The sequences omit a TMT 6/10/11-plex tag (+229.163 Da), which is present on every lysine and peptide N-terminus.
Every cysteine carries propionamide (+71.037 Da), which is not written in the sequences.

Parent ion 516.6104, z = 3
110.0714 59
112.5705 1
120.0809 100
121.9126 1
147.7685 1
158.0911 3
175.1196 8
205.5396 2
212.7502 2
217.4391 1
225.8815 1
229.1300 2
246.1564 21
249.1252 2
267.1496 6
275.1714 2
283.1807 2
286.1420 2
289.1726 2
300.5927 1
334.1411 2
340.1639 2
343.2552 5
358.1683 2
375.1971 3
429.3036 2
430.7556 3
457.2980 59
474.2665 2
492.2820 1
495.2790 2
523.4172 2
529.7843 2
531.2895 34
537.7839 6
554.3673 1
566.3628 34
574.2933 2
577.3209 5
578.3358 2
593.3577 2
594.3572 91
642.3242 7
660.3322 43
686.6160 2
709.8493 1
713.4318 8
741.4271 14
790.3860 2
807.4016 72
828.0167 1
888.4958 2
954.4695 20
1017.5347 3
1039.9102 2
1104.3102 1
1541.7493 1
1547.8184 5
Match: LNHFFEGVEAR, probability 99%
Theoretical neutral mass: 1546.8095 Da
Mass error: -0.1 ppm
Matched intensity: 91%
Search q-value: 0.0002
Taxon: Mus musculus
Precursor neutral mass: 1546.809 Da
Stretches of unproven order: none
Ions assigned: 120.0809 [Imm-F]; 594.3572 [b3]; 807.4016 [y7]; 457.2980 [b2]; 110.0714 [Imm-H]; 660.3322 [y6]; 566.3628 [a3]; 531.2895 [y5]; 246.1564 [y2]; 954.4695 [y8]; 741.4271 [b4]; 713.4318 [a4]; 175.1196 [y1]; 642.3242 [y6-18]; 537.7839 [b7^2+]; 343.2552 [b1]; 1547.8184 [precursor]; 375.1971 [y3]; 158.0911 [y1-17]; 1017.5347 [b6]; 888.4958 [b5]; 286.1420 [int. EGV]; 334.1411 [int. FEG]; 229.1300 [y2-17]; 429.3036 [a2]; 474.2665 [y4]; 289.1726 [b3-17^2+]

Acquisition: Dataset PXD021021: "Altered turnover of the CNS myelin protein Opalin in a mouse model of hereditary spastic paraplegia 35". The origin of the sample is Mus musculus. Conditions of this sample: material: brain myelin; mixed conditions: wild type and FA2H knockout at 6, 13 and 17 months. Digest: trypsin. Run on LTQ Orbitrap Velos. The software merged each recognised isotope cluster into one peak at charge 1.